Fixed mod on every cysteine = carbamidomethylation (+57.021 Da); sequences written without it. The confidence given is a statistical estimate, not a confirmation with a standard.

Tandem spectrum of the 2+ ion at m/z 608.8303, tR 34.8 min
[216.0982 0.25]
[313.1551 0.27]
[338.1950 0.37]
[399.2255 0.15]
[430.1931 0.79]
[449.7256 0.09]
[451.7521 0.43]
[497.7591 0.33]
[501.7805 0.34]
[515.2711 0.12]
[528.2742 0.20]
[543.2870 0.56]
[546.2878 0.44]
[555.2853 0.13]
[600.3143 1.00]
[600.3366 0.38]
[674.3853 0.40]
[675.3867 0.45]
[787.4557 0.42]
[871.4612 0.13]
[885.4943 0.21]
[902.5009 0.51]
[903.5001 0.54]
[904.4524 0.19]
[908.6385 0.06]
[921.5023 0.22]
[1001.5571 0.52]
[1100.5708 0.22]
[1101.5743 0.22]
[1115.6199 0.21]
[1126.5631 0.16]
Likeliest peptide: TNVDIKELER - 99%
Modifications: none | Chemical formula: C51H89N15O19 | Theoretical neutral mass: 1215.6459 Da | Precursor error: +0.1 ppm | Intensity explained: 61% | Cleavages seen: 6 of 9 | From protein: SusC-like TonB-dependent receptor (Fjoh_0403, A5FMY7) | Taxon: Flavobacterium johnsoniae | Cleavage: one end was not made by the enzyme | Residues whose order the peaks leave open: E7-R10
Peak assignments: 600.3143 precursor-NH3^2, 430.1931 b4, 543.2870 b5, 903.5001 y7 iso1, 1001.5571 y8, 902.5009 y7, 546.2878 y4, 451.7521 y7^2, 787.4557 y6, 674.3853 y5, 216.0982 b2, 1115.6199 y9, 528.2742 y4-H2O

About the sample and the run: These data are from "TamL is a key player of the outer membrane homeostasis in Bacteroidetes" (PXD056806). The sample was taken from Flavobacterium johnsoniae. Experimental condition: medium: CYE medium. The sample was digested using trypsin. The experiment used timsTOF Pro as its mass spectrometer.